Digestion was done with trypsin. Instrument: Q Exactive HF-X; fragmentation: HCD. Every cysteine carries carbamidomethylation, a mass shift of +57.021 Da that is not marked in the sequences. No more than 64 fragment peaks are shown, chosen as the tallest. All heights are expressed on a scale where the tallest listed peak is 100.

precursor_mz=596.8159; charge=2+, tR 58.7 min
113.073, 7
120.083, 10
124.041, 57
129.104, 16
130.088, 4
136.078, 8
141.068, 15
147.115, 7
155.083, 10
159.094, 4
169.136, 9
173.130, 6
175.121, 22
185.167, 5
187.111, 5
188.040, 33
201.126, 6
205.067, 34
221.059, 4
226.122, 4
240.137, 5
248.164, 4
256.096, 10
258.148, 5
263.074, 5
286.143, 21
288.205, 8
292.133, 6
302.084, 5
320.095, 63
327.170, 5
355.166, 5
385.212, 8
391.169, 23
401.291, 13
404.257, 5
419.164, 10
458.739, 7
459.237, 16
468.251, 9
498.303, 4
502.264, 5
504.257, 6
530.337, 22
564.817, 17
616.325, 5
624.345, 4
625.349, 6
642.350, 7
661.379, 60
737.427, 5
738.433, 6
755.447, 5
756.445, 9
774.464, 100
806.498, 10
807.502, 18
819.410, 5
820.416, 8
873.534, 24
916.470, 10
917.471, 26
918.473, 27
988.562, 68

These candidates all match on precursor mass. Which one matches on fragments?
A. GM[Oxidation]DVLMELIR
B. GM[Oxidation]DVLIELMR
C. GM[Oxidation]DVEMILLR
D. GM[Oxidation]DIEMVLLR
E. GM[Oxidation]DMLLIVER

GM[Oxidation]DVLMELIR, listed as A.

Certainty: very high, 99%
Identified fragments:
b2-CH4SO	141.068
y1	175.121
b2	205.067
b3-CH4SO	256.096
internal-M[Oxidation]D	263.074
y2	288.205
b3-H2O	302.084
b3	320.095
b4-CH4SO	355.166
a4	391.169
y3	401.291
b4	419.164
y4	530.337
parent-CH4SO 2+	564.817
y5	661.379
y6	774.464
y7	873.534
y8	988.562
Likely also present: EKDGIVIIPGFFGYTK, charge 3, m/z 595.34; its peaks: y1 147.115, y2 248.164, b2 258.148, y4 468.251, b6 642.350, y7 819.410, y8 916.470